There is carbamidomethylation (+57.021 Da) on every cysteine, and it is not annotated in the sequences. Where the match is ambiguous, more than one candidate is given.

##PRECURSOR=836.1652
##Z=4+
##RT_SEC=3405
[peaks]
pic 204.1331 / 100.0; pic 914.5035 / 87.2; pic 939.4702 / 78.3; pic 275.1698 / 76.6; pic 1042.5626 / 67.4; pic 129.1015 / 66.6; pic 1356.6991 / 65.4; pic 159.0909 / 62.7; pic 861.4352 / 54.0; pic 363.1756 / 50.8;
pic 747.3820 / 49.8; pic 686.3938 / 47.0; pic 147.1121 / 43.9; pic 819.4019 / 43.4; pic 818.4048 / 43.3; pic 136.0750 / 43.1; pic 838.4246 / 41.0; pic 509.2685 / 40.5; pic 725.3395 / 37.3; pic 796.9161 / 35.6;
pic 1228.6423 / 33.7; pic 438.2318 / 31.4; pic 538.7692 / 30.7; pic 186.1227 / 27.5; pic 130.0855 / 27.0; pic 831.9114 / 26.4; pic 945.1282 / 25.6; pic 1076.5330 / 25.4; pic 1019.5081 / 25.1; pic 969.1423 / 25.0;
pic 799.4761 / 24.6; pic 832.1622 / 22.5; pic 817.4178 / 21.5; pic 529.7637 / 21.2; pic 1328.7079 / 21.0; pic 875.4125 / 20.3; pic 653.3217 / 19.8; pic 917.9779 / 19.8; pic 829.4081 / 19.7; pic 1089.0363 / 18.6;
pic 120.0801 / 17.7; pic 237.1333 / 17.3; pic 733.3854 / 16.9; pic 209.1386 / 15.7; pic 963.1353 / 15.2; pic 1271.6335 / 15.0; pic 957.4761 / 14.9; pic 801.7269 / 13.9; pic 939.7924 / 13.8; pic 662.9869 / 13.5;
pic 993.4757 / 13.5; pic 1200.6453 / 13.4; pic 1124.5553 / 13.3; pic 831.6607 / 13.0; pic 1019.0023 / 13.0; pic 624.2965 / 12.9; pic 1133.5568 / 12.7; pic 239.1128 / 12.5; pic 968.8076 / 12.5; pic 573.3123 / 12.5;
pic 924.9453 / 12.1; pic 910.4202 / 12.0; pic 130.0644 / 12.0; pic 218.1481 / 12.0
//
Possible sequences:
* [+43.0058]-YRPLILDQWQHVELSDGTAHTITDAYAGK (confidence 0.99)
Elemental formula: C149H225N41O47 | Cleavages seen: 23 of 28 | Taxon: Homo sapiens | Measured neutral mass: 3340.632 Da
Interpreted peaks: 147.1121 = y1 | 204.1331 = y2 | 275.1698 = y3 | 438.2318 = y4 | 509.2685 = y5 | 624.2965 = y6 | 725.3395 = y7 | 838.4246 = y8 | 939.4702 = y9 | 1076.5330 = y10 | 538.7692 = y10++ | 653.3217 = y13++ | 875.4125 = y17++ | 924.9453 = y18++ | 993.4757 = y19++ | 363.1756 = b2 | 573.3123 = b4 | 686.3938 = b5 | 799.4761 = b6 | 914.5035 = b7 | 1042.5626 = b8 | 1228.6423 = b9 | 1356.6991 = b10 | 747.3820 = b11++ | 796.9161 = b12++ | 861.4352 = b13++ | 917.9779 = b14++ | 1019.0023 = b16++ | 1133.5568 = b19++ | 801.7269 = b20+++ | 945.1282 = b24+++ | 968.8076 = b25+++ | 129.1015 = y1-H2O | 130.0855 = y1-NH3 | 186.1227 = y2-H2O | 529.7637 = y10-H2O++ | 1089.0363 = b18-H2O++ | 1124.5553 = b19-H2O++ | 1200.6453 = a9 | 1328.7079 = a10 | 831.6607 = precursor-H2O++++ | 831.9114 = precursor-NH3++++ | 209.1386 = int(HV-CO) | 237.1333 = int(HV) | 239.1128 = int(HT) | 136.0750 = Imm-Y | 159.0909 = Imm-W | 832.1622 = precursor-NH3++++ isotope | 969.1423 = b25+++ isotope | 1019.5081 = b16++ isotope

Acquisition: Species sampled: Homo sapiens. Recorded for this sample: clinical group: histologically normal; time: fetal; material: testis; extract: basic reversed-phase peptide fractionation; method: basic reversed-phase fractionation, LTQ Orbitrap Elite; fraction: 24. Digestion protease: trypsin. Fragmentation method: HCD.